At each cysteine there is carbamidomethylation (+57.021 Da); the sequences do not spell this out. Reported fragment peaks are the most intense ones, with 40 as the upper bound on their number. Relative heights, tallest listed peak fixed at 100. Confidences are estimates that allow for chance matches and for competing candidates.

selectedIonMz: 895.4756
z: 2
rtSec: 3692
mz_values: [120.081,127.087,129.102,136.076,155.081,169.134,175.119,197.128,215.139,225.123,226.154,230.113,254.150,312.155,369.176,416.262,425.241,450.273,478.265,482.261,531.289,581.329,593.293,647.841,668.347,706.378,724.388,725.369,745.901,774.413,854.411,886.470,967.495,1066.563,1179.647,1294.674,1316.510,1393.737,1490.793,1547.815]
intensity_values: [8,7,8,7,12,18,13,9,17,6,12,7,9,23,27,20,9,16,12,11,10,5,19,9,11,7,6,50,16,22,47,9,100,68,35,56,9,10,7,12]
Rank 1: ELGPVDLVLEGHDQLR
ID confidence: near certain, 99%
Modifications: none | Precursor error: -0.2 ppm | Matched intensity: 89% | Backbone bonds with an ion: 13 of 15 | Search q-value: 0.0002 | Stretches of unproven order: E1-L2, Q14-L15
Explained peaks: 127.087 -> int GP-CO; 155.081 -> int GP; 169.134 -> int PV-CO; 175.119 -> y1; 197.128 -> int PV; 215.139 -> a2; 225.123 -> b2-H2O; 254.150 -> int GPV; 312.155 -> int PVD; 369.176 -> int GPVD; 416.262 -> y3; 425.241 -> int PVDL; 478.265 -> b5-H2O; 531.289 -> y4; 593.293 -> b6-H2O; 647.841 -> y11(2+); 668.347 -> y5; 706.378 -> b7-H2O; 724.388 -> b7; 725.369 -> y6; 745.901 -> y13(2+); 774.413 -> y14(2+); 854.411 -> y7; 886.470 -> prec-H2O(2+); 967.495 -> y8; 1066.563 -> y9; 1179.647 -> y10; 1294.674 -> y11; 1393.737 -> y12; 1490.793 -> y13; 1547.815 -> y14

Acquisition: Recorded for this sample: organism: Metallosphaera javensis and Candidatus Micrarchaeota ARM-1; material: whole cells; treatment: co-culture with symbiont ARM-1. Proteins were proteolysed with trypsin. The instrument in this experiment was Orbitrap Exploris 480; ions were fragmented by HCD.